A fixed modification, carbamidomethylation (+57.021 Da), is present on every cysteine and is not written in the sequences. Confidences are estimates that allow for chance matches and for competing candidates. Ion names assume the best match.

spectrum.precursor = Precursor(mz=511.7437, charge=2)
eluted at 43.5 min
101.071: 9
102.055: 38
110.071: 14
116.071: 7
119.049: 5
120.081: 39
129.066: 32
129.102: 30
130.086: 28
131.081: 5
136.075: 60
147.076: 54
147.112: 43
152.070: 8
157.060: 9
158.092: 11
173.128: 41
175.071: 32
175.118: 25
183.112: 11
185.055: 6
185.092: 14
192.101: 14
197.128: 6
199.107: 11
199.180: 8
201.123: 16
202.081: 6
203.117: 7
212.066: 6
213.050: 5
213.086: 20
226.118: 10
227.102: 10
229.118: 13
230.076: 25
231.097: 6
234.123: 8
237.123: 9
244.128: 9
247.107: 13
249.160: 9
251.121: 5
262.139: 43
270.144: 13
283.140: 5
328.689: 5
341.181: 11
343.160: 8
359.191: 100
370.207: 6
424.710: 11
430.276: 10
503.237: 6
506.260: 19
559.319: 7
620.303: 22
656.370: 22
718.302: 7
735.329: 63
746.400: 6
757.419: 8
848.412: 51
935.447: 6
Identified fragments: 147.11 y_1, 262.14 y_2, 359.19 y_3, 506.26 y_4, 620.30 y_5, 735.33 y_6, 848.41 y_7, 424.71 y_7^2+, 935.45 y_8, 175.07 b_2, 129.10 y_1-H2O, 130.09 y_1-NH3, 244.13 y_2-H2O, 341.18 y_3-H2O, 718.30 y_6-NH3, 157.06 b_2-H2O, 270.14 b_3-H2O, 147.08 a_2, 173.13 int. SL-CO, 183.11 int. SL-H2O, 185.09 int. PD-CO, 201.12 int. SL, 202.08 int. DN-CO, 213.09 int. PD, 229.12 int. LD, 230.08 int. DN, 343.16 int. LDN, 120.08 Imm-F
Putative peptide: SSLDNFPDK, probability 0.99
Modified residues: none
Molecular formula: C44H67N11O17
Mass error: +1.2 ppm
Intensity explained: 64%
Cleavages seen: 8 of 8
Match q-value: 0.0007
Protein: Alpha-1,4 glucan phosphorylase (bma-pygl-1, A0A0K0JKZ9)
Protein positions: 325-333
Species: Brugia malayi

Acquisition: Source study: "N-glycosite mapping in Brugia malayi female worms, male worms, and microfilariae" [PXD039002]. Species of origin: Brugia malayi. Worm lysis in SDS/DTT, FASP trypsin digestion, optional Fbs1-GYR N-glycopeptide enrichment, PNGase F deglycosylation in 18O water; nanoLC C18 (Aurora 25 cm) 180 min gradient, Q Exactive, top-10 stepped-energy HCD, technical triplicates. enzyme=trypsin. Instrument: Q Exactive, HCD.